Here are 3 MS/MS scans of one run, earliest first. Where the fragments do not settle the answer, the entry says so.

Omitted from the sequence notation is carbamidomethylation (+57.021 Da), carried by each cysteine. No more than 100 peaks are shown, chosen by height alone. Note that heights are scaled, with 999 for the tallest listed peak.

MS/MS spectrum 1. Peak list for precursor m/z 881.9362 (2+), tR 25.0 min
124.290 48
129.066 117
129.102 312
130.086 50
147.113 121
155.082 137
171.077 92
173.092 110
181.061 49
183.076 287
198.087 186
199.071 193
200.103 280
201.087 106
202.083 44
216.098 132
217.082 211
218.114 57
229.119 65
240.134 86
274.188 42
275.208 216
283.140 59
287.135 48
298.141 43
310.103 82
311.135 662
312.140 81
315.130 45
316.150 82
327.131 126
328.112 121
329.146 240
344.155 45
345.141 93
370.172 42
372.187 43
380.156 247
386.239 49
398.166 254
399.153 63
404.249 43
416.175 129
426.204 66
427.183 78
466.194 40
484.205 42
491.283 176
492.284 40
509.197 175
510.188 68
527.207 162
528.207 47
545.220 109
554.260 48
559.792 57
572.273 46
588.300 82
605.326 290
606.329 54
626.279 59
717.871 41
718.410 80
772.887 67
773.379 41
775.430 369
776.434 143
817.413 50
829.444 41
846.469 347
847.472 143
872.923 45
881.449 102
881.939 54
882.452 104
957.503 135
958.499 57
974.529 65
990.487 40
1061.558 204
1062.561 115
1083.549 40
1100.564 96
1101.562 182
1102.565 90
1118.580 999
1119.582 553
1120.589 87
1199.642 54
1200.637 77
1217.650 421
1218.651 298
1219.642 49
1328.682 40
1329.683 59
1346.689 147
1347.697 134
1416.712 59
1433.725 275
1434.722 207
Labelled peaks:
129.066  AG internal
129.102  y1-H2O
130.086  y1-NH3
147.113  y1
173.092  a2
183.076  b2-H2O
198.087  QS-H2O internal
199.071  SE-H2O internal
200.103  AQ internal
201.087  b2
202.083  NS internal
216.098  QS internal
217.082  SE internal
229.119  EV internal
275.208  y2
287.135  AQS internal
298.141  SEV-H2O internal
311.135  b3-H2O
312.140  b3-H2O iso1
316.150  SEV internal
327.131  QSE-H2O internal
329.146  b3
344.155  GSQA internal
345.141  QSE internal
372.187  VGSQ internal
386.239  y3-H2O
398.166  b4-H2O
399.153  b4-NH3
404.249  y3
416.175  b4
491.283  y4
492.284  y4 iso1
527.207  b5-H2O
528.207  b5-H2O iso1
545.220  b5
559.792  y11++
588.300  y5-NH3
605.326  y5
606.329  y5 iso1
626.279  b6-H2O
718.410  y6
772.887  y15-NH3++
775.430  y7
776.434  y7 iso1
829.444  y8-NH3
846.469  y8
847.472  y8 iso1
872.923  parent-NH3++
957.503  y9-NH3
958.499  y9-NH3 iso1
974.529  y9
1061.558  y10
1062.561  y10 iso1
1100.564  y11-H2O
1101.562  y11-NH3
1102.565  y11-NH3 iso1
1118.580  y11
1119.582  y11 iso1
1120.589  y11 iso2
1199.642  y12-H2O
1200.637  y12-H2O iso1
1217.650  y12
1218.651  y12 iso1
1328.682  y13-H2O
1329.683  y13-H2O iso1
1346.689  y13
1347.697  y13 iso1
1433.725  y14
1434.722  y14 iso1
Peptide candidates:
1. EAQSEVGSQAGLNSEKK as its M+1 isotope, 99%
Bonds covered: 15 of 16
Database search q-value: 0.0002
Taxon: Treponema denticola
Measured neutral mass: 1761.858 Da (M+1 peak)
Order not fixed by the main ion series: E1-A2

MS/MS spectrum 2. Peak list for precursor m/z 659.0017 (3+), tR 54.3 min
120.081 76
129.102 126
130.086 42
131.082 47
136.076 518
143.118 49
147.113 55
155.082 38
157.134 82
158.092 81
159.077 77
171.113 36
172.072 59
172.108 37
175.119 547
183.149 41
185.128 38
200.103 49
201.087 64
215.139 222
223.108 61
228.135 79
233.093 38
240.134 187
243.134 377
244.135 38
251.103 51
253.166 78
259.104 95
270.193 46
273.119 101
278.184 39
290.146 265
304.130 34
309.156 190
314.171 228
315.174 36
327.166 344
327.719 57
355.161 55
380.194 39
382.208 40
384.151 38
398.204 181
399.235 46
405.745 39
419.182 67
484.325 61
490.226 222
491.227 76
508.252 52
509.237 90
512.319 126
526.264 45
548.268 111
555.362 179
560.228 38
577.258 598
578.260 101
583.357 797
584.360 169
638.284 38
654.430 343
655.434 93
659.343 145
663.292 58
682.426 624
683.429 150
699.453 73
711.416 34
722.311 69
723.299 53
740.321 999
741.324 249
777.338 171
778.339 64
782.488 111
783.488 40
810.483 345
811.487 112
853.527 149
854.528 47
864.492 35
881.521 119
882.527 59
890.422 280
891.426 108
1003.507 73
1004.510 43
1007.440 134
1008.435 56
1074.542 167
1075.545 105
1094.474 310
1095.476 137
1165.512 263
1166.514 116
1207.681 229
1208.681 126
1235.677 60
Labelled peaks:
131.082  AS-CO internal
136.076  imm. Y
143.118  AV-CO internal
157.134  LA-CO internal
158.092  y1-NH3
159.077  AS internal
171.113  AV internal
172.108  QA-CO internal
175.119  y1
185.128  LA internal
200.103  QA internal
201.087  AE internal
215.139  EL-CO internal
223.108  YS-CO internal
228.135  VQ internal
233.093  YS-H2O internal
243.134  EL internal
244.135  EL internal iso1
251.103  YS internal
253.166  b2-NH3
270.193  b2
273.119  y2-NH3
290.146  y2
314.171  ELA internal
315.174  ELA internal iso1
355.161  SN[Ammonia-loss]GI internal
382.208  b3-NH3
384.151  QASN[Ammonia-loss] internal
399.235  b3
405.745  b7++
484.325  a4
490.226  y4
491.227  y4 iso1
512.319  b4
555.362  a5
560.228  y5-NH3
577.258  y5
578.260  y5 iso1
583.357  b5
584.360  b5 iso1
638.284  y12-H2O++
654.430  a6
655.434  a6 iso1
682.426  b6
683.429  b6 iso1
722.311  y6-H2O
723.299  y6-NH3
740.321  y6
741.324  y6 iso1
782.488  a7
783.488  a7 iso1
810.483  b7
811.487  b7 iso1
853.527  a8
854.528  a8 iso1
864.492  b8-NH3
881.521  b8
882.527  b8 iso1
1007.440  y9
1008.435  y9 iso1
1094.474  y10
1095.476  y10 iso1
1165.512  y11
1166.514  y11 iso1
1207.681  a12
1208.681  a12 iso1
1235.677  b12
Peptide candidates:
1. IRELAVQASN[Ammonia-loss]GIYSAEDR, 70%
Measured neutral mass: 1973.983 Da

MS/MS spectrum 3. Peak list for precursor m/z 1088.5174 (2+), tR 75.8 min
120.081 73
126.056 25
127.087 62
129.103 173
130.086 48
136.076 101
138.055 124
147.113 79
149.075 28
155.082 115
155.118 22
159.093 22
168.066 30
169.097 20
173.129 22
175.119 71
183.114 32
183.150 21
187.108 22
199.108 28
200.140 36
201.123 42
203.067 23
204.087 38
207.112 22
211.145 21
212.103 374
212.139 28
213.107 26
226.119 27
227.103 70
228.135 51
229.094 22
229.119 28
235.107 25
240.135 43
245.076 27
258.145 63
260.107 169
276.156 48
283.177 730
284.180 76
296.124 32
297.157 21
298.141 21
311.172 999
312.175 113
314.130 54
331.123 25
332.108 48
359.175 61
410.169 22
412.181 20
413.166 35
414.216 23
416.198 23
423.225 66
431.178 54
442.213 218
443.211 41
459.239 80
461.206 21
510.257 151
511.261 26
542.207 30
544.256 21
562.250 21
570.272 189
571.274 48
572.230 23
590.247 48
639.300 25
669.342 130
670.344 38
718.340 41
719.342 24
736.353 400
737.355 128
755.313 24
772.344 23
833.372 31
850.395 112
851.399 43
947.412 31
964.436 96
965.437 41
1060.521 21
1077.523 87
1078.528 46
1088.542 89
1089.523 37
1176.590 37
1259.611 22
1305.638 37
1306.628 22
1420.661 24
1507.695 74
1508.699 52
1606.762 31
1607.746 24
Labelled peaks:
120.081  imm. F
127.087  a2
129.103  y1-H2O
130.086  y1-NH3
147.113  y1
155.082  b2
169.097  VS-H2O internal
187.108  VS internal
199.108  PE-CO internal
200.140  QV-CO internal
201.123  EV-CO internal
203.067  SD internal
207.112  SF-CO internal
212.103  b3
213.107  b3 iso1
227.103  PE internal
228.135  QV internal
229.094  NN internal
229.119  EV internal
235.107  SF internal
245.076  DE internal
258.145  y2-H2O
260.107  MQ internal
276.156  y2
283.177  a4
284.180  a4 iso1
311.172  b4
312.175  b4 iso1
332.108  SDE internal
359.175  VMQ internal
414.216  a5
416.198  GVMQ internal
423.225  y3
431.178  VSDE internal
442.213  b5
461.206  PESF internal
510.257  y4
511.261  y4 iso1
570.272  b6
571.274  b6 iso1
590.247  PESFE internal
639.300  y5
669.342  b7
670.344  b7 iso1
718.340  y6-H2O
719.342  y6-H2O iso1
736.353  y6
737.355  y6 iso1
833.372  y7-NH3
850.395  y7
851.399  y7 iso1
947.412  y8-NH3
964.436  y8
965.437  y8 iso1
1077.523  y9
1078.528  y9 iso1
1176.590  y10
1305.638  y11
1420.661  y12
1507.695  y13
1508.699  y13 iso1
1606.762  y14
Peptide candidates:
1. [Delta:H(2)C(2)]-AGGVMQVSDEVLNNPESFEK, 90%
Bonds covered: 18 of 19
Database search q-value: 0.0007
Taxon: Treponema denticola
Measured neutral mass: 2175.020 Da
Order not fixed by the main ion series: A1-G2

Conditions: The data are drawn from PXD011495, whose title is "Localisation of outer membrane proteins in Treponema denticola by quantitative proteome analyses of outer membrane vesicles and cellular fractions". Species sampled: Treponema denticola ATCC 35405. Conditions of this sample: strain: ATCC 35405. The proteins were cleaved with trypsin. Note that the data were acquired on Q Exactive with HCD fragmentation.